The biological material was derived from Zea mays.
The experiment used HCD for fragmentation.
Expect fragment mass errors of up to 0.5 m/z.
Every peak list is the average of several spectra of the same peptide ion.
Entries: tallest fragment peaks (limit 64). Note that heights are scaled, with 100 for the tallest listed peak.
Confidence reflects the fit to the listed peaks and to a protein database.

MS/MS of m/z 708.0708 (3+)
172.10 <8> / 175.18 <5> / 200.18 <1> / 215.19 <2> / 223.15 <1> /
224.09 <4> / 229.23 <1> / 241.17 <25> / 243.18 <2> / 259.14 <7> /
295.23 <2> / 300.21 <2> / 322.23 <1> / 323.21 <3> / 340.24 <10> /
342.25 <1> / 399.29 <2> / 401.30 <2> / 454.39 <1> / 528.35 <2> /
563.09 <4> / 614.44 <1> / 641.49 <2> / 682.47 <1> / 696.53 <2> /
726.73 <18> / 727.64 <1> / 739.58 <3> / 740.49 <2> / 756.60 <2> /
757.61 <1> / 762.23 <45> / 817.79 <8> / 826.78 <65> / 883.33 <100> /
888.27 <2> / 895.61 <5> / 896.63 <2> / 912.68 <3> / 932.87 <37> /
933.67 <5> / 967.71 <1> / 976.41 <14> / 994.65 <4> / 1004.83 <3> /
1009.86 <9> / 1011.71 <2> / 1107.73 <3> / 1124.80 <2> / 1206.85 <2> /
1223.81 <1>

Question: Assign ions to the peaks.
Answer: b2 172.10, y1 175.18, b3-H2O 241.17, b4-H2O 340.24, y11(2+) 563.09, y14(2+) 726.73, y7 756.60, y7 M+1 757.61, y15(2+) 762.23, y16-H2O(2+) 817.79, y16(2+) 826.78, y17(2+) 883.33, y9-NH3 895.61, y9-NH3 M+1 896.63, y9 912.68, y18(2+) 932.87, y19(2+) 976.41, y10-NH3 994.65, y20(2+) 1004.83, y10 1011.71, y11-NH3 1107.73, y11 1124.80, y12 1223.81

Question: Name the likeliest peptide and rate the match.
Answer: NGSVLEADIVIVGVGGRPLTR
Confidence: near certain, 99%
Alternatives: none close

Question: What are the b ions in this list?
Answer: b2.

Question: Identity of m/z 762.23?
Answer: The ion at m/z 762.23 is y15(2+), corresponding to the last 15 residues (ADIVIVGVGGRPLTR), charge 2+.

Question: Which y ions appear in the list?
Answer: y1, y7, y9, y10, y11, y12, y14, y15, y16, y17, y18, y19 and y20.